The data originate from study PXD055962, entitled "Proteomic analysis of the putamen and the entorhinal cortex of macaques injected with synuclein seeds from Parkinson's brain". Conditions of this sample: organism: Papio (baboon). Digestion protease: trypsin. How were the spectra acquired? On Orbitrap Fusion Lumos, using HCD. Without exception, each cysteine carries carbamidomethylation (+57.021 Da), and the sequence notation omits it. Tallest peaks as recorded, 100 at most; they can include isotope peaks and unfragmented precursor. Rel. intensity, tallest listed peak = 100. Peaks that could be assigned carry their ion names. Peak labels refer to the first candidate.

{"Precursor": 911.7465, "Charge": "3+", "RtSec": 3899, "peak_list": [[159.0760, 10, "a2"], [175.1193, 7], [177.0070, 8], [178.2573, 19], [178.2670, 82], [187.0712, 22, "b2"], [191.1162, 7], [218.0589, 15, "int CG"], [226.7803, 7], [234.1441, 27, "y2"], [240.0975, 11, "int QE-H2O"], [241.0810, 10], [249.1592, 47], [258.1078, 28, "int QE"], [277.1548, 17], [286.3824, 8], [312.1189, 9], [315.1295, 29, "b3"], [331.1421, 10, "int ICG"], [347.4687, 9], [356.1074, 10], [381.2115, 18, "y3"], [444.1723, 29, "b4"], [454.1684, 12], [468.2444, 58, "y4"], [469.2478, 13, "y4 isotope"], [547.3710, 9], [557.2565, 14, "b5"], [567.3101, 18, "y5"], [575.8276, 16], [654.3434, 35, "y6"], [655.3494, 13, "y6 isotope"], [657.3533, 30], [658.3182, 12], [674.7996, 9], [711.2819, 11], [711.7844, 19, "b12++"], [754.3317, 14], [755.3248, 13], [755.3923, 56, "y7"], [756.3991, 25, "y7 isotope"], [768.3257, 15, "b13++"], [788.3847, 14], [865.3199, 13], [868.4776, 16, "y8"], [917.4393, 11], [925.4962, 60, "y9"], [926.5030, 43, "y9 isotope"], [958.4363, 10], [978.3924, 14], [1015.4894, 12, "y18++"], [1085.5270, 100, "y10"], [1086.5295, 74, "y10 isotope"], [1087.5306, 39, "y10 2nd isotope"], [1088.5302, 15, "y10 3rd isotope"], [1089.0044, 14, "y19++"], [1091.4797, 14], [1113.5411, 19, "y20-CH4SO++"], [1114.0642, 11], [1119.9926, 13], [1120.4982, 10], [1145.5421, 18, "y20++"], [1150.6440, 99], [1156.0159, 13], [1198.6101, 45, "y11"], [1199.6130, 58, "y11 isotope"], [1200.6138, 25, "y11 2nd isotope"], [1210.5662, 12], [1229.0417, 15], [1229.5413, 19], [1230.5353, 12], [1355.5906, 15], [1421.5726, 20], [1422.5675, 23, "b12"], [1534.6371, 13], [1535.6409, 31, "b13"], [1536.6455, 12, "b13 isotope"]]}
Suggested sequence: ADQELM[+15.9949]TYSHDN[+0.9840]IICGITSVSFSK
ID confidence: favoured, 75%